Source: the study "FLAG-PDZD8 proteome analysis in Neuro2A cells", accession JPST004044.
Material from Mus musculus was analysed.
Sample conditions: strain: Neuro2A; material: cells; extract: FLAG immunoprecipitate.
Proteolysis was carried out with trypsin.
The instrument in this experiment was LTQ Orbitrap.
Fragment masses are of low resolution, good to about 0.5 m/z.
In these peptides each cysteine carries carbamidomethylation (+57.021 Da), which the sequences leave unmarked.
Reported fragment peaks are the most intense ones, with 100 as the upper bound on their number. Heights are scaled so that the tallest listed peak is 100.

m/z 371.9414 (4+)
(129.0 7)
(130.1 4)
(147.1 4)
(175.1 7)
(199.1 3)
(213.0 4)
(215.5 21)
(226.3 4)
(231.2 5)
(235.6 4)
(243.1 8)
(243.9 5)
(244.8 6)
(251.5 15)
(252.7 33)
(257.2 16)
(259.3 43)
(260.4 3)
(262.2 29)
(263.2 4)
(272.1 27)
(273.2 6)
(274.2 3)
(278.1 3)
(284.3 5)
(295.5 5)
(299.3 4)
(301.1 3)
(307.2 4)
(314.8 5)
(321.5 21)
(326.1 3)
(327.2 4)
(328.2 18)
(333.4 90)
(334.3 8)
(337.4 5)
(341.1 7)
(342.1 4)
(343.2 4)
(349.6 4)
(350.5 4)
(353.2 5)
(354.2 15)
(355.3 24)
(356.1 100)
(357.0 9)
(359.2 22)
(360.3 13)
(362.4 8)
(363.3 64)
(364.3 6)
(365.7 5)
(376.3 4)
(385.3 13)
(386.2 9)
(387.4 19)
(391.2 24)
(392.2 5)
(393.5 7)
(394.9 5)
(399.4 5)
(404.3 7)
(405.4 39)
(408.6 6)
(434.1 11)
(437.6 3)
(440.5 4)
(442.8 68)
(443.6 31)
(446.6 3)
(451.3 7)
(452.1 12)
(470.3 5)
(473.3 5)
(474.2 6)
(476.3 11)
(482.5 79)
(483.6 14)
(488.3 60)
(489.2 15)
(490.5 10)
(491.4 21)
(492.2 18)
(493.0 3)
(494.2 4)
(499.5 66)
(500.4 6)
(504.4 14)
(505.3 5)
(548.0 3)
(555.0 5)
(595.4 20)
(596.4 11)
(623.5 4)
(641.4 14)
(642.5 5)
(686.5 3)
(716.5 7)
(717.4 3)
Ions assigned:
* 175.1 = y1 +R
* 262.2 = y2 +S
* 391.2 = y3 +E
* 504.4 = y4 +L
* 252.7 = y4^2
* 641.4 = y5 +H
* 385.3 = y6^2 +K
* 442.8 = y7^2 +D
* 499.5 = y8^2 +L
* 333.4 = y8^3
* 405.4 = y10^3 +SE
* 272.1 = b2 +RD
* 359.2 = b3 +S
* 488.3 = b4 +E
* 491.4 = b8^2
* 392.2 = y3 M+1
* 489.2 = b4 M+1
* 505.3 = y4 M+1
* 642.5 = y5 M+1
Candidates, best first:
1) RDSELDKHLESR: almost certain, 99%
Organism: Mus musculus